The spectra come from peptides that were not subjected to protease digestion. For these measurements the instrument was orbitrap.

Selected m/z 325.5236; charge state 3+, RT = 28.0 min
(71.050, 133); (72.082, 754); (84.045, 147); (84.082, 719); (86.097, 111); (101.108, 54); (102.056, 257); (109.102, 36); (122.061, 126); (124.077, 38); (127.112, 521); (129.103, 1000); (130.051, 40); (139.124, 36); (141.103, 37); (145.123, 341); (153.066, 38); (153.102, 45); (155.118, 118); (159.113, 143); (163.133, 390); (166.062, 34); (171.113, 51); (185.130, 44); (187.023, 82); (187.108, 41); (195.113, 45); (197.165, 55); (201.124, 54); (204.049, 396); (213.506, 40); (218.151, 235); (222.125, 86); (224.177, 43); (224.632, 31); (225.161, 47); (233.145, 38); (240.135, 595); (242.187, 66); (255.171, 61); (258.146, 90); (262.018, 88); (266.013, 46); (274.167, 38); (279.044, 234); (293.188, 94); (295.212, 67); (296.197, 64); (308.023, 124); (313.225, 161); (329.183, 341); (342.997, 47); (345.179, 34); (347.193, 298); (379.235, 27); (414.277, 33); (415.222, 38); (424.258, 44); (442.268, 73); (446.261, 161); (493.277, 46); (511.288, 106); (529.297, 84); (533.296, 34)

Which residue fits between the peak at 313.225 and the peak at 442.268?
Peak-to-peak difference 129.043; matches glutamate (E), residue mass 129.043.

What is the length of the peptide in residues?
Its length is 9 residues.

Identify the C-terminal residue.
A, alanine.

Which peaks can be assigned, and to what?
mz,ion
218.15,y2 +KA
347.19,y3 +E
446.26,y4 +V
533.30,y5 +S
242.19,b2 +KL
313.23,b3 +A
442.27,b4 +E
529.30,b5 +S
201.12,y2-NH3
329.18,y3-H2O
258.15,y5-H2O^2
415.22,y8-NH3^2
224.18,b2-H2O
225.16,b2-NH3
295.21,b3-H2O
296.20,b3-NH3
424.26,b4-H2O
511.29,b5-H2O
101.11,a1
72.08,imm. V
84.05,imm. E-H2O
84.08,imm. K-NH3
86.10,imm. L/I
102.06,imm. E

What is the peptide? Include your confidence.
KLAESVEKA
Probability: 99%

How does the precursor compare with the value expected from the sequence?
Theoretical m/z 325.5221; mass error +4.7 ppm.

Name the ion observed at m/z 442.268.
The peak at m/z 442.268 is assigned to b4, which represents the first 4 residues (KLAE), charge 1+.

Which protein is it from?
FACT complex subunit SPT16 (SUPT16H, Q9Y5B9), residues 216 to 224.

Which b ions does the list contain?
b2, b3, b4 and b5.